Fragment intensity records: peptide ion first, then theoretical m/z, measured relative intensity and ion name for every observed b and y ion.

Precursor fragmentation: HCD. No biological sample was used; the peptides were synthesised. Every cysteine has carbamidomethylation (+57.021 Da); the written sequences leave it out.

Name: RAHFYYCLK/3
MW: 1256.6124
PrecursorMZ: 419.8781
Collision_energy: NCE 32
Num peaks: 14
147.113 340 y1+
183.106 152 b3++
228.146 75 b2+
256.640 124 b4++
260.197 138 y2+
338.172 163 b5++
365.204 999 b3+
419.703 268 b6++
512.273 262 b4+
583.291 428 y4+
675.336 146 b5+
746.354 298 y5+
838.399 101 b6+
893.423 77 y6+

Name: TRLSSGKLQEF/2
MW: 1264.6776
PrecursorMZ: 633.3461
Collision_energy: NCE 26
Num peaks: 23
166.086 92 y1+
258.156 64 b2+
295.129 66 y2+
365.714 13 b7++
371.240 27 b3+
422.256 53 b8++
423.187 139 y3+
458.272 64 b4+
486.285 379 b9++
536.271 77 y4+
545.304 58 b5+
550.807 999 b10++
582.822 14 y10++
602.326 101 b6+
664.366 17 y5+
721.388 16 y6+
730.421 248 b7+
808.420 19 y7+
843.505 261 b8+
895.452 20 y8+
971.563 117 b9+
1008.536 42 y9+
1100.606 5 b10+

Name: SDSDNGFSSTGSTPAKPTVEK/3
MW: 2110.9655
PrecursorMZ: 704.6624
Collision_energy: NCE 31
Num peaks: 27
147.113 259 y1+
203.066 526 b2+
276.155 133 y2+
290.098 112 b3+
351.213 49 y6++
405.125 118 b4+
435.258 217 y8++
476.271 63 y4+
485.782 52 y9++
519.168 56 b5+
557.809 135 y11++
573.324 505 y5+
608.333 229 y12++
651.849 312 y13++
695.365 999 y14++
701.419 83 y6+
768.899 440 y15++
772.456 71 y7+
797.410 554 y16++
854.431 339 y17++
869.509 582 y8+
911.945 89 y18++
955.461 194 y19++
970.557 100 y9+
1114.610 185 y11+
1142.423 70 b12+
1215.658 105 y12+

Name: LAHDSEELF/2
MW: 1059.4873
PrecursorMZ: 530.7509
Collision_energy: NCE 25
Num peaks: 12
166.086 913 y1+
279.170 179 y2+
322.187 25 b3+
327.148 9 b6++
391.669 121 b7++
408.213 5 y3+
437.214 29 b4+
448.211 102 b8++
524.246 26 b5+
653.289 90 b6+
782.332 999 b7+
895.416 790 b8+

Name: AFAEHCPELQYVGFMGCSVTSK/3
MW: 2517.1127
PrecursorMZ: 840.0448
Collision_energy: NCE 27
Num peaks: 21
147.113 28 y1+
219.113 43 b2+
234.145 46 y2+
335.193 154 y3+
521.293 51 y5+
528.234 77 b9++
592.264 496 b10++
673.795 423 b11++
716.282 65 b6+
723.330 180 b12++
738.345 559 y7+
751.840 66 b13++
869.386 308 y8+
942.377 125 b8+
1016.454 199 y9+
1055.462 196 b9+
1073.475 999 y10+
1172.544 260 y11+
1183.520 337 b10+
1335.607 77 y12+
1346.583 144 b11+

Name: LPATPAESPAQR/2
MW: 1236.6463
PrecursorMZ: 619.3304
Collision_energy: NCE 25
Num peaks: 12
175.119 46 y1+
211.144 105 b2+
282.181 95 b3+
383.229 429 b4+
428.220 192 y8++
478.743 115 y9++
558.299 86 y5+
562.788 468 y11++
758.379 74 y7+
855.432 999 y8+
956.480 145 y9+
1027.517 148 y10+

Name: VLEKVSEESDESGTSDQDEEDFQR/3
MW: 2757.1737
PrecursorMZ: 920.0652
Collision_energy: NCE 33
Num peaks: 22
175.119 346 y1+
213.160 348 b2+
303.178 271 y2+
342.202 106 b3+
450.246 618 y3+
470.297 216 b4+
565.273 568 y4+
569.366 379 b5+
656.398 99 b6+
694.315 510 y5+
695.323 208 b13++
785.440 200 b7+
823.358 680 y6+
914.483 119 b8+
938.385 999 y7+
1066.444 411 y8+
1116.542 266 b10+
1181.471 512 y9+
1268.503 584 y10+
1369.550 208 y11+
1426.572 253 y12+
1513.604 195 y13+

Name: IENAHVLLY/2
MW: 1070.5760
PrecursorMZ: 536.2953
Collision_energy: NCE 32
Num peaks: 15
182.081 749 y1+
243.134 196 b2+
283.140 61 b5++
295.165 247 y2+
332.674 239 b6++
357.177 28 b3+
389.216 69 b7++
428.214 27 b4+
565.273 379 b5+
644.377 45 y5+
664.341 888 b6+
777.425 999 b7+
829.457 101 y7+
890.509 181 b8+
958.499 71 y8+